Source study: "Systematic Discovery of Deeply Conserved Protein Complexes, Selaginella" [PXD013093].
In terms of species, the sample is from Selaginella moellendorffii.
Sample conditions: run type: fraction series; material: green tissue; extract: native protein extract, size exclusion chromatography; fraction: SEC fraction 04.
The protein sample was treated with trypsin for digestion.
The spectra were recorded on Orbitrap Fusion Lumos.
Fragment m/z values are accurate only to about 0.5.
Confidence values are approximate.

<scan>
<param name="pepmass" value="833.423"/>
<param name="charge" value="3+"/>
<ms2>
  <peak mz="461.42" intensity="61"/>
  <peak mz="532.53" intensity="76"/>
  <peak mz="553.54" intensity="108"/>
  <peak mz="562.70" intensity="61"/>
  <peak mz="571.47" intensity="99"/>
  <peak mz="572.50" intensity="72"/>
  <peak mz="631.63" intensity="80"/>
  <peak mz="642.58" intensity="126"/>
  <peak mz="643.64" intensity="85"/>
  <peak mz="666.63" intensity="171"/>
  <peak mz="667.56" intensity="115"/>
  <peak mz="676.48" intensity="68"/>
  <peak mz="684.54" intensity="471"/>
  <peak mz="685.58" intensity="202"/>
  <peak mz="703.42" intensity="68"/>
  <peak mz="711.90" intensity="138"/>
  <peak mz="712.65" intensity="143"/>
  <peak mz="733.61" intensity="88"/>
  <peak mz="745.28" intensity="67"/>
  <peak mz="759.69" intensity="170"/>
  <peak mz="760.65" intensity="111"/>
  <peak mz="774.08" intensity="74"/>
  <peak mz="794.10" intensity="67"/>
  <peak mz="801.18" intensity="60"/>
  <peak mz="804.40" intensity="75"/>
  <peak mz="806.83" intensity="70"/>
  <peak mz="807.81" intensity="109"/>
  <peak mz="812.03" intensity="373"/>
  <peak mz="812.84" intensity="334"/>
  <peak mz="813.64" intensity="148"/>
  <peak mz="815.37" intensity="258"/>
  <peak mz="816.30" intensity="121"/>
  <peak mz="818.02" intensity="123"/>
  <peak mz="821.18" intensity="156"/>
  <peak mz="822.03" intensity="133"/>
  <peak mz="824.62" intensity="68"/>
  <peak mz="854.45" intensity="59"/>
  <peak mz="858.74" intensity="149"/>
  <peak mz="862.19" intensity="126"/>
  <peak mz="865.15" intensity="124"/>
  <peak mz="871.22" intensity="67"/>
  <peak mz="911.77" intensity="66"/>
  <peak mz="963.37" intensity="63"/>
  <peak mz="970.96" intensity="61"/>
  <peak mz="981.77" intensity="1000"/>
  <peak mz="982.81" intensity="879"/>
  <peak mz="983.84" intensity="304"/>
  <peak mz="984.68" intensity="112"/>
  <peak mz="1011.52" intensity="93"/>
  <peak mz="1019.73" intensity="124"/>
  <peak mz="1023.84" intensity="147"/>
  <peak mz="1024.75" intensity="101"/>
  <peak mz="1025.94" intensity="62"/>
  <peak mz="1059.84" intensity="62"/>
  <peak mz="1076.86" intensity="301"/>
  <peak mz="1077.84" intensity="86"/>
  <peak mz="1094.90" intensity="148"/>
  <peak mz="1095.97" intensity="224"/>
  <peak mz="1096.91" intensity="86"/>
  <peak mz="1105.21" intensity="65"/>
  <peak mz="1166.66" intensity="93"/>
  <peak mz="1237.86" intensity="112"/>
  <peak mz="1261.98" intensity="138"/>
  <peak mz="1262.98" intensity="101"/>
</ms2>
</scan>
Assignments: 461.42 y5, 532.53 y6, 759.69 y8, 858.74 y9, 1076.86 y10, 1261.98 y12, 631.63 y12++, 824.62 b7, 1166.66 b10, 1237.86 b11, 821.18 b14++, 1019.73 b18++, 1059.84 y10-NH3, 812.03 b14-H2O++, 1095.97 b20-H2O++, 1077.84 y10 13C, 1262.98 y12 13C
What it could be:
* IDEDHTLTQLANAW(+31.99)VNLALGGSK | possible
Neutral mass: 2497.247 Da